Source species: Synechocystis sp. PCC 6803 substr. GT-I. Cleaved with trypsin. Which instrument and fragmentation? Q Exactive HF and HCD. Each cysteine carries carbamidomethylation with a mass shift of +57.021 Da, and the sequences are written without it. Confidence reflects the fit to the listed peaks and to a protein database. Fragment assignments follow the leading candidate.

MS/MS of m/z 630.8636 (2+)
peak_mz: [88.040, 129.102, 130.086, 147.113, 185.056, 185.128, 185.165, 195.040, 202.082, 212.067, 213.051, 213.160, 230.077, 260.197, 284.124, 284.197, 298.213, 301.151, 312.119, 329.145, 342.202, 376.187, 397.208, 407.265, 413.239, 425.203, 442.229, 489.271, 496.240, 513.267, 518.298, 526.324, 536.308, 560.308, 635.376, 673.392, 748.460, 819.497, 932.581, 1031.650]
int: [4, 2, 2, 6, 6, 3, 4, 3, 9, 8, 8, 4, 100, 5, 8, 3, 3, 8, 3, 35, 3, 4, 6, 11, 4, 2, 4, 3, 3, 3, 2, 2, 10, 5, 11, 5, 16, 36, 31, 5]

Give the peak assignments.
147.113: y1+
260.197: y2+
407.265: y3+
536.308: y4+
635.376: y5+
748.460: y6+
819.497: y7+
932.581: y8+
1031.650: y9+
230.077: b2+
329.145: b3+
442.229: b4+
513.267: b5+
129.102: y1-H2O+
130.086: y1-NH3+
518.298: y4-H2O+
212.067: b2-H2O+
213.051: b2-NH3+
312.119: b3-NH3+
425.203: b4-NH3+
496.240: b5-NH3+
88.040: a1+
202.082: a2+
301.151: a3+
185.128: internal-LA
185.165: internal-VL-CO
213.160: internal-VL
284.197: internal-VLA
298.213: internal-LAL
342.202: internal-LVE
376.187: internal-VEF
413.239: internal-ALVE
489.271: internal-LVEF

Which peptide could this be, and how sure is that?
DNVLALVEFLK, high